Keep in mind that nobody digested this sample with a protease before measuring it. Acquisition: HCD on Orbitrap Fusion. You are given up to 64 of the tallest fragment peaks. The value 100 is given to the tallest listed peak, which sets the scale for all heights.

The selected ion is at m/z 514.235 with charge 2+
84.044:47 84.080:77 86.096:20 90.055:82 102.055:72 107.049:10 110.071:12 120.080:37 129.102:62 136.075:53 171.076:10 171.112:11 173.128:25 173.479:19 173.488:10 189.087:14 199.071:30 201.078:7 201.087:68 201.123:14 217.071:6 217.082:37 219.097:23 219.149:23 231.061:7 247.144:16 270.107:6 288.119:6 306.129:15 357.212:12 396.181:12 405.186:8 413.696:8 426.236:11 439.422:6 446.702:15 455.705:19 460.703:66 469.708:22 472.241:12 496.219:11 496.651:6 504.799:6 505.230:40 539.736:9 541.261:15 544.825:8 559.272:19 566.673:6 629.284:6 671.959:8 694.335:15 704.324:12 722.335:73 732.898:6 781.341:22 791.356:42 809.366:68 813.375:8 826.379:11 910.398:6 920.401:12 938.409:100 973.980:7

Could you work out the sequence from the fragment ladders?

The 2+ precursor at m/z 514.235 corresponds to a neutral mass of 1026.455 Da.

y series, C-terminal end first, starting from the mass of water plus a proton (19.018):
y1 90.055: +71.037 = A
y2 219.097: +129.042 = E
y3 306.129: +87.032 = S
From: last y ion; to: whole peptide (MH+); difference: 721.33 = an unread stretch

The b ladder begins at 1.007 (a proton) and is read from the N-terminus:
b ion 357.212: +356.205 = an unread stretch
b ion 472.241: +115.029 = D
b ion 559.272: +87.031 = S
b ion 722.335: +163.063 = Y
b ion 809.366: +87.031 = S
b ion 938.409: +129.043 = E
The whole peptide (MH+ - H2O) lies 71.04 above the last b ion, matching A

Result: [gap 356.205]DSYSEA, incomplete where a mass is shown.

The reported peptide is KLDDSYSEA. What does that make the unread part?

356.205 Da is KLD, whose residues add up to 356.206.
Calculated mass 1026.451 Da; observed 1026.455 Da.

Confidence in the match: 99%
Annotation: 90.06 (y1), 219.10 (y2), 306.13 (y3), 357.21 (b3), 472.24 (b4), 559.27 (b5), 722.34 (b6), 809.37 (b7), 405.19 (b7^2+), 938.41 (b8), 469.71 (b8^2+), 201.09 (y2-H2O), 288.12 (y3-H2O), 541.26 (b5-H2O), 704.32 (b6-H2O), 791.36 (b7-H2O), 396.18 (b7-H2O^2+), 920.40 (b8-H2O), 460.70 (b8-H2O^2+), 694.34 (a6), 505.23 (prec-H2O^2+), 189.09 (internal SE-CO), 199.07 (internal SE-H2O), 217.08 (internal SE), 231.06 (internal DD), 84.04 (E-H2O immonium), 84.08 (K-NH3 immonium), 86.10 (L/I immonium), 102.06 (E immonium), 136.08 (Y immonium)